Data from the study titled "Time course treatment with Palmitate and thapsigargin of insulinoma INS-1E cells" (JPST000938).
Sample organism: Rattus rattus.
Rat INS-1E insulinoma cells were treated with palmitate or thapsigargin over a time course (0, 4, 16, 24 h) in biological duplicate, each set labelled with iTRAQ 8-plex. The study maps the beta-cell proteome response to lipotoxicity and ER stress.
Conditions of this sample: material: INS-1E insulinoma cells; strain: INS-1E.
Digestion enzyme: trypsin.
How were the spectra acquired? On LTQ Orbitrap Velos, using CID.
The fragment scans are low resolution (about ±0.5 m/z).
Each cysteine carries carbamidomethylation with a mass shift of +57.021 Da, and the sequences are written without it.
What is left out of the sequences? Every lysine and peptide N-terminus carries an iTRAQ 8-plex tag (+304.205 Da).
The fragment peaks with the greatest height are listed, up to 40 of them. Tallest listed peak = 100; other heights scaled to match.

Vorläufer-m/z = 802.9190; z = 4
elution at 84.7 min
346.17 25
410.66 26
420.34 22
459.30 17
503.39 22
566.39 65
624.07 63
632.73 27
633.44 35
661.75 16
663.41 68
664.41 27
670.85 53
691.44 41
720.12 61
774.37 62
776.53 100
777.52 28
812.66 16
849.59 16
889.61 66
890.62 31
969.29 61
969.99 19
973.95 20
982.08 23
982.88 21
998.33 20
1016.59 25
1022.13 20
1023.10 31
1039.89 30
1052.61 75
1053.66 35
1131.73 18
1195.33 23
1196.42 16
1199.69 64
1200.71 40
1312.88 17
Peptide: DRDEPVDDW(diox)KIFYILCSLQR (0.90)
Modified residues: dioxidation on W9
Formula: C129[13C]14H222N36[15N]2O43S
Bonds covered: 14 of 19
Protein match: F-box only protein 6 (Fbxo6, Q923V4)
Stretches of unproven order: R2-D3, W9-K10, S17-R20
Fragment annotation:
503.39  y4
663.41  y5
776.53  y6
889.61  y7
1052.61  y8
1199.69  y9
1312.88  y10
982.08  y12++
1039.89  y13++
1195.33  y16++
420.34  b1
691.44  b3
346.17  b3++
410.66  b4++
459.30  b5++
1016.59  b6
1131.73  b7
566.39  b7++
624.07  b8++
633.44  b10+++
670.85  b11+++
720.12  b12+++
774.37  b13+++
849.59  b15+++
664.41  y5 13C
777.52  y6 13C
890.62  y7 13C
1053.66  y8 13C
1200.71  y9 13C